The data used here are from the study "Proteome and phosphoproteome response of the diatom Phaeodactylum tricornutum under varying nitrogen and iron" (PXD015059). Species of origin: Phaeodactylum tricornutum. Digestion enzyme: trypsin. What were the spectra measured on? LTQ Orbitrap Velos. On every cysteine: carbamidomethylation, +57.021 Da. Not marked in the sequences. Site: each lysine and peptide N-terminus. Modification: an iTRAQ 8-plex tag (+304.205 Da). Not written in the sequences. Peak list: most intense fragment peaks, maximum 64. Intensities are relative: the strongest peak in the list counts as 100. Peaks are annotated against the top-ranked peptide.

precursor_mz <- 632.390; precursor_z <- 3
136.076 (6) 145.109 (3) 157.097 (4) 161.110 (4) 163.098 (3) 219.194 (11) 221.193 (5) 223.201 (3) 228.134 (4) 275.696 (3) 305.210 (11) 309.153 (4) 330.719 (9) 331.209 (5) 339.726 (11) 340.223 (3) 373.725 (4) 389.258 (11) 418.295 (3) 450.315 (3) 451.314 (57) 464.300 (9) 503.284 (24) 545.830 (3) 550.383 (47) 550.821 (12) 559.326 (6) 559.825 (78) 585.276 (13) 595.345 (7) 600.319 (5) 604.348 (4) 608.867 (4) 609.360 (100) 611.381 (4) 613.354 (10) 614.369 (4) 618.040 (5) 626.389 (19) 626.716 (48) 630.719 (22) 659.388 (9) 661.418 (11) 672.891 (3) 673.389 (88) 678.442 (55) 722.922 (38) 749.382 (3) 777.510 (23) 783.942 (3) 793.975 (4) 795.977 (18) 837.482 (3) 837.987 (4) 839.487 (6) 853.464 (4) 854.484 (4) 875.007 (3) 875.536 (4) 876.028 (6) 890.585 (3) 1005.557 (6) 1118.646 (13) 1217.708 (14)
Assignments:
157.097	internal GV
228.134	internal VQ
275.696	y2²⁺
305.210	intact tag
331.209	y3-NH3²⁺
339.726	y3²⁺
373.725	b4²⁺
389.258	y4²⁺
451.314	y1
503.284	b7²⁺
550.383	y2
550.821	b8-H2O²⁺
559.825	b8²⁺
609.360	b9²⁺
626.389	precursor-H2O³⁺
626.716	precursor-NH3³⁺
661.418	y3-NH3
673.389	b10²⁺
678.442	y3
722.922	b11²⁺
777.510	y4
890.585	y5
1005.557	b7
1118.646	b8
1217.708	b9
Best candidate: RGVETGTLVQVK
ID confidence: almost certain
Theoretical neutral mass: 1894.1461 Da
Explained intensity: 75%
Backbone bonds with an ion: 6 of 11
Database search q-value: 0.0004
Source protein: H15 domain-containing protein (PTTT1_LOCUS48566, A0A8J9X8E8)
Taxon: Phaeodactylum tricornutum